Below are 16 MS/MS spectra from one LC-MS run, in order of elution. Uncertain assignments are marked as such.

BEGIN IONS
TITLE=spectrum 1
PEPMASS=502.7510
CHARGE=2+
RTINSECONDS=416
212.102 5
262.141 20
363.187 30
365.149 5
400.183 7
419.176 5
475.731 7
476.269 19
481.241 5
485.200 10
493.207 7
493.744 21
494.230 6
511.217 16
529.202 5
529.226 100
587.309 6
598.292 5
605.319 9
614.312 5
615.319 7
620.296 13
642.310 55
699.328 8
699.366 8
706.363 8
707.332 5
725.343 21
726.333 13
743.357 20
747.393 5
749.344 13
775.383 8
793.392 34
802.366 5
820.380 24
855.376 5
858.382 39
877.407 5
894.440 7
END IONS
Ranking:
1. QT[Dehydrated]STELTDK, medium
Assigned peaks:
ion	m/z
y2 +DK	262.141
y3 +T	363.187
y4 +L	476.269
y5 +E	605.319
y6 +T	706.363
y7 +S	793.392
b2 +QT[Dehydrated]	212.102
b4 +ST	400.183
b5 +E	529.226
b6 +L	642.310
b7 +T	743.357
b8 +D	858.382
y5-H2O	587.309
y7-H2O	775.383
b5-H2O	511.217
b7-H2O	725.343
b7-NH3	726.333
a6	614.312
precursor-H2O(2+)	493.744
precursor-NH3(2+)	494.230

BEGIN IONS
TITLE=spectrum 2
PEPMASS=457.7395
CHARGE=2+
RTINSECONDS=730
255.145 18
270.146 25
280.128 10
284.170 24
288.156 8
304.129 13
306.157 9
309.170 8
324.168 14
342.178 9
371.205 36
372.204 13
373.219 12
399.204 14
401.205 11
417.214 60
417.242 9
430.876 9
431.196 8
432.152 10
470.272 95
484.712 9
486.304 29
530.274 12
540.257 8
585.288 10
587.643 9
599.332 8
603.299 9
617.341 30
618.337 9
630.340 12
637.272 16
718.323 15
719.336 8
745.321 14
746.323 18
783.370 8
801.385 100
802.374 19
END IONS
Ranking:
1. LDS[Dehydrated]FVSHK, low
2. LD[Dehydrated]SFVSHK, low
Assigned peaks under the best match:
ion	m/z
y2 +HK	284.170
y3 +S	371.205
y4 +V	470.272
y5 +F	617.341
y5(2+)	309.170
y7 +DS[Dehydrated]	801.385
y7(2+)	401.205
y5-H2O	599.332
y7-H2O	783.370
b3-H2O	280.128
a3	270.146
int VSH-H2O	306.157
int VSH	324.168
int DS[Dehydrated]FV	431.196

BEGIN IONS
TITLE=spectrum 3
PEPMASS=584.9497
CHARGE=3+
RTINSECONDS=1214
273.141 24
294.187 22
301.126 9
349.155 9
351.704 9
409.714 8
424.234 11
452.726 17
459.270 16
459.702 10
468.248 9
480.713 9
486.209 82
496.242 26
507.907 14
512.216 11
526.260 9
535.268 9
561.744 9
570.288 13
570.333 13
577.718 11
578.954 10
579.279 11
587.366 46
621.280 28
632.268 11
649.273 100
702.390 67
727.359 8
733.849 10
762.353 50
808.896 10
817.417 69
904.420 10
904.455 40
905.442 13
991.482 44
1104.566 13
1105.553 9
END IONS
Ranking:
1. YYNAHLSSDDGNIRK, medium
Assigned peaks:
ion	m/z
y5	587.366
y5(2+)	294.187
y6 +D	702.390
y6(2+)	351.704
y7 +D	817.417
y8 +S	904.455
y8(2+)	452.726
y9 +S	991.482
y9(2+)	496.242
y10 +L	1104.566
b4	512.216
b5 +H	649.273
b6 +L	762.353
y5-NH3	570.333
b8-H2O(2+)	459.702
a5	621.280
precursor-H2O(3+)	578.954
precursor-NH3(3+)	579.279
int YNAH	486.209

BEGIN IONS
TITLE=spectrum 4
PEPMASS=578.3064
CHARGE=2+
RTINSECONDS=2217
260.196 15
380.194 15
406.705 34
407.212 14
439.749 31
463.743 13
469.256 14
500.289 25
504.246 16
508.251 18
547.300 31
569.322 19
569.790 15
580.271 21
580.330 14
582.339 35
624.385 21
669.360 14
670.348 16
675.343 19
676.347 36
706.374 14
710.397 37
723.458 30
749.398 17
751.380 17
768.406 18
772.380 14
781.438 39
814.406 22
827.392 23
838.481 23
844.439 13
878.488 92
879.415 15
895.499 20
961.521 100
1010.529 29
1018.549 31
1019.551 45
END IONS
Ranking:
1. HGT[Dehydrated]PAQIFFR, fairly high
Assigned peaks:
ion	m/z
y3 +FFR	469.256
y4 +I	582.339
y5 +Q	710.397
y6 +A	781.438
y7 +P	878.488
y7(2+)	439.749
y8 +T[Dehydrated]	961.521
y9 +G	1018.549
precursor-NH3(2+)	569.790
int T[Dehydrated]PAQ	380.194

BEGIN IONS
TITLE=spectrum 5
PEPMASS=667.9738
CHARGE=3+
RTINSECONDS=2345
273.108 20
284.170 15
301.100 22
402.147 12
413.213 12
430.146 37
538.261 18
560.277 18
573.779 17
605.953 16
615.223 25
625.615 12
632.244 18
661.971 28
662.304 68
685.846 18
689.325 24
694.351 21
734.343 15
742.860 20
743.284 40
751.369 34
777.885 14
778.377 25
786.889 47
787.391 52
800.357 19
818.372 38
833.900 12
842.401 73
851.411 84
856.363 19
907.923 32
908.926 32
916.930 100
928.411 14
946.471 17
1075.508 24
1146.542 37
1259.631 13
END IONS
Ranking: no confident match

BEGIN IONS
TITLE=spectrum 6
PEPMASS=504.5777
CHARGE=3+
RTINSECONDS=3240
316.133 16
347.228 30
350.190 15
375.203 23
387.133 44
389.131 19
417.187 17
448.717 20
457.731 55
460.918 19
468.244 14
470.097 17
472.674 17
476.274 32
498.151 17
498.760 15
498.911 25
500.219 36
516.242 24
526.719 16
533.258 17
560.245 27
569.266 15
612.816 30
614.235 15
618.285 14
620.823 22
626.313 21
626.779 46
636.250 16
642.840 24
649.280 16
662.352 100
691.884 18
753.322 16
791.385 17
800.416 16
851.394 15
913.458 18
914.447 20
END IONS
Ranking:
1. C[Pyro-carbamidomethyl]KDLVNHWESLK, low
Assigned peaks:
ion	m/z
y3 +SLK	347.228
y4 +E	476.274
y5 +W	662.352
y7 +NH	913.458
y10(2+) +DLV	620.823
b3 +C[Pyro-carbamidomethyl]KD	387.133
b4 +L	500.219
b10(2+)	626.779
y7-NH3(2+)	448.717
b7-NH3(2+)	417.187
precursor-NH3(3+)	498.911
int WE	316.133

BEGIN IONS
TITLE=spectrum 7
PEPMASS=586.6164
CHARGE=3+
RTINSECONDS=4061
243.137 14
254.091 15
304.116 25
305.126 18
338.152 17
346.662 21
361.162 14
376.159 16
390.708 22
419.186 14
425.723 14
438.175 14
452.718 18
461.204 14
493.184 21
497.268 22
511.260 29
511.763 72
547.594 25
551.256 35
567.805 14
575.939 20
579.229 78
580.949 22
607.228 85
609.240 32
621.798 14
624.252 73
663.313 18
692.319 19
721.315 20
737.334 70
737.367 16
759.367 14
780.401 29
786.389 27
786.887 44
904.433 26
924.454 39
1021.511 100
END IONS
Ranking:
1. WGDQHIPGSPWHIEV, fairly high
Assigned peaks:
ion	m/z
y4	497.268
y6 +PW	780.401
y6(2+)	390.708
y8 +GS	924.454
y9 +P	1021.511
y9(2+)	511.260
y10(2+) +I	567.805
y14(2+)	786.389
b5	624.252
b6 +I	737.334
b5-NH3	607.228
b5-NH3(2+)	304.116
precursor-NH3(3+)	580.949
int GDQH	438.175
y14(2+) M+1	786.887

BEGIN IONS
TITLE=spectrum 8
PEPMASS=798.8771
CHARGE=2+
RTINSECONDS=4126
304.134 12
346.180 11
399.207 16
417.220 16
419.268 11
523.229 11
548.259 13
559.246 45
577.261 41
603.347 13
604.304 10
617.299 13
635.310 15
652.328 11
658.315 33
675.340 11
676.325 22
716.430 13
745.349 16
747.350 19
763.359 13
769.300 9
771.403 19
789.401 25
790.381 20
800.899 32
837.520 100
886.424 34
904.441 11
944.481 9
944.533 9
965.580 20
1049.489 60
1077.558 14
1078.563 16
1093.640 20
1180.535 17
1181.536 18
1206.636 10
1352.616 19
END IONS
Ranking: unidentified

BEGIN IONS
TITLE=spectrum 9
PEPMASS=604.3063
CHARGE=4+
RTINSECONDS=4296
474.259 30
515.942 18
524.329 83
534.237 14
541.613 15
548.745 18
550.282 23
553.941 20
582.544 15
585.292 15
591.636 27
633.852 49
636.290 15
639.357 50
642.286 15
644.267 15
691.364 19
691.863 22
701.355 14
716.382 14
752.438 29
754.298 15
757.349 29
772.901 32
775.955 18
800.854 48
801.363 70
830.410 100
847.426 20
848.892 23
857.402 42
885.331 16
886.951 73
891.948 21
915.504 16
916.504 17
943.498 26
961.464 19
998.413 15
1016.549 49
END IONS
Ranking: unknown

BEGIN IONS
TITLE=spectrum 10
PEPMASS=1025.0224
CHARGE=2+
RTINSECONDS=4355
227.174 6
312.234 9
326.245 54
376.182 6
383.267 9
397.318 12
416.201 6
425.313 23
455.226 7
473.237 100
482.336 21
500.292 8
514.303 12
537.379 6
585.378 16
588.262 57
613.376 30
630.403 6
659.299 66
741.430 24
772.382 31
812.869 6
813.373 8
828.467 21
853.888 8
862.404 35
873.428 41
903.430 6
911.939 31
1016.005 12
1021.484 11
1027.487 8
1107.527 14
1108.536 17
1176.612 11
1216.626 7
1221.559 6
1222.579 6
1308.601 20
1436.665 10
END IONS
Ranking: none found

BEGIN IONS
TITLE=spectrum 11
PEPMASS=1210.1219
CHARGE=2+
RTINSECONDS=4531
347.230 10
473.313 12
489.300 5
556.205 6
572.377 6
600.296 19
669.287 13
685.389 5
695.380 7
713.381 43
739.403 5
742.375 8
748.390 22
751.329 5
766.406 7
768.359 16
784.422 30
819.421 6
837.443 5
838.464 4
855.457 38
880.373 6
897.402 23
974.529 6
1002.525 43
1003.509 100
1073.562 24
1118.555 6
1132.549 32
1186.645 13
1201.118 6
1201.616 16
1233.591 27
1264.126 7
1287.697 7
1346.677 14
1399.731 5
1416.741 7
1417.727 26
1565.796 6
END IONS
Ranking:
1. LASGE[Methyl]QLAAFALTEPSAGSDAASIK, medium
Assigned peaks:
ion	m/z
y3 +SIK	347.230
y5 +AA	489.300
y8 +GSD	748.390
y9 +A	819.421
y11 +PS	1003.509
y12 +E	1132.549
y13 +T	1233.591
y14 +L	1346.677
y15 +A	1417.727
b6	600.296
b7 +L	713.381
b8 +A	784.422
b9 +A	855.457
b10 +F	1002.525
b11 +A	1073.562
b12 +L	1186.645
b13 +T	1287.697
b14 +E	1416.741
b7-H2O	695.380
b8-H2O	766.406
b9-H2O	837.443
b14-NH3	1399.731
a7	685.389
a10	974.529
precursor-H2O(2+)	1201.118
precursor-NH3(2+)	1201.616

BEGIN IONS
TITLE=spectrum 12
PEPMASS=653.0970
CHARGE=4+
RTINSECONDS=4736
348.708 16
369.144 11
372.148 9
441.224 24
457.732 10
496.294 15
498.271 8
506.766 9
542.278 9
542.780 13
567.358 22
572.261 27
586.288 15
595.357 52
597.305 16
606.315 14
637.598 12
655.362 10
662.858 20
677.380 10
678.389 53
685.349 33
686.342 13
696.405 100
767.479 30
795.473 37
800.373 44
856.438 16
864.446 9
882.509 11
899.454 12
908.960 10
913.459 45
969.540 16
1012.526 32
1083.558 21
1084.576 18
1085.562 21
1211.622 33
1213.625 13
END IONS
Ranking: unassigned

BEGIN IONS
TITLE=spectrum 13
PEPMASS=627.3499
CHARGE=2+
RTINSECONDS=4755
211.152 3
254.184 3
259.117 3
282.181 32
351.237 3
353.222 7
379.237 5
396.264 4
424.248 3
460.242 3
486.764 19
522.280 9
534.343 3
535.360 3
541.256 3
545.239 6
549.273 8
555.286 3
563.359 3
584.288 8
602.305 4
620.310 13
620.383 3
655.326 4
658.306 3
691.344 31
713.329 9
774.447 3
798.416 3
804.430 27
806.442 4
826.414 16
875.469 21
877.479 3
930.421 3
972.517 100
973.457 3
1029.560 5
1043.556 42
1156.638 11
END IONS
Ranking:
1. PLAPALAAC[Carbamidomethyl]ELK, high
Assigned peaks:
ion	m/z
y4	549.273
y5 +A	620.310
y6 +A	691.344
y7 +L	804.430
y8 +A	875.469
y9 +P	972.517
y9(2+)	486.764
y10 +A	1043.556
y10(2+)	522.280
y11 +L	1156.638
b3 +PLA	282.181
b4 +P	379.237
b6 +AL	563.359
y5-H2O	602.305
a3	254.184
a6	535.360
int PALAAC[Carbamidomethyl]	584.288

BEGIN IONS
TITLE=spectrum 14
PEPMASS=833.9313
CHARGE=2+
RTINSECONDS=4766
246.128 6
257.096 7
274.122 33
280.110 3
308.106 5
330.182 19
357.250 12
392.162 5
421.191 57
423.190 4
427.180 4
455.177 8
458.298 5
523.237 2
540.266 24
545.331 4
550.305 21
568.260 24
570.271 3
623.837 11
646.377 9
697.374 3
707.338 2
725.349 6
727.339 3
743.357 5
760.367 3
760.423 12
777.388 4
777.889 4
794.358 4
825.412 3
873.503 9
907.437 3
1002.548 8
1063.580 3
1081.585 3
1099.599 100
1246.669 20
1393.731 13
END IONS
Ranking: no reliable match

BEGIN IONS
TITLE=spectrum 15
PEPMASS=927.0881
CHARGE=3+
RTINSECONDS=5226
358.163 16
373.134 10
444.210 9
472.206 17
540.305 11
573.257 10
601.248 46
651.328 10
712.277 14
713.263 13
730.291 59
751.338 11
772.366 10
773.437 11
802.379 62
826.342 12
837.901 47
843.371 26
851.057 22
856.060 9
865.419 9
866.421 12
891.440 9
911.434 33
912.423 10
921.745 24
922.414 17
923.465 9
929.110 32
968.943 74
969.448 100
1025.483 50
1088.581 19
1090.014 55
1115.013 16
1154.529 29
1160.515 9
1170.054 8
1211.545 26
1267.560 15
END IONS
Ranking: unknown

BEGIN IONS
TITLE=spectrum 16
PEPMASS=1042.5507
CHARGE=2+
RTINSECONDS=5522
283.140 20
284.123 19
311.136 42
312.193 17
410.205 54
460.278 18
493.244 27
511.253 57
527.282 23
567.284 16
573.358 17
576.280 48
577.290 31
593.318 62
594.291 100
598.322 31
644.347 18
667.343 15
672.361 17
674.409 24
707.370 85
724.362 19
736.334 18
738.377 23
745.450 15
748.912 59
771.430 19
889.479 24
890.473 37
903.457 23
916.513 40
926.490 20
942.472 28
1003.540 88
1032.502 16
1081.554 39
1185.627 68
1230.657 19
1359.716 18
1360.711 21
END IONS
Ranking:
1. GN[Ammonia-loss]GVVTTIENISANATIADLK, very low
Assigned peaks:
ion	m/z
y9	916.513
y10 +S	1003.540
y13 +ENI	1359.716
b4	311.136
b5 +V	410.205
b6 +T	511.253
b11	1081.554
b6-H2O	493.244
b7-H2O	594.291
b8-H2O	707.370
a4	283.140
y13 M+1	1360.711

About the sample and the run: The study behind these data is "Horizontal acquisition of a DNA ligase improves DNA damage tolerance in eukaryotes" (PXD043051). The sample originates from Adineta vaga. Sample details: material: whole animal soluble protein extract. Proteolysis: trypsin. Note that the instrument was timsTOF Pro.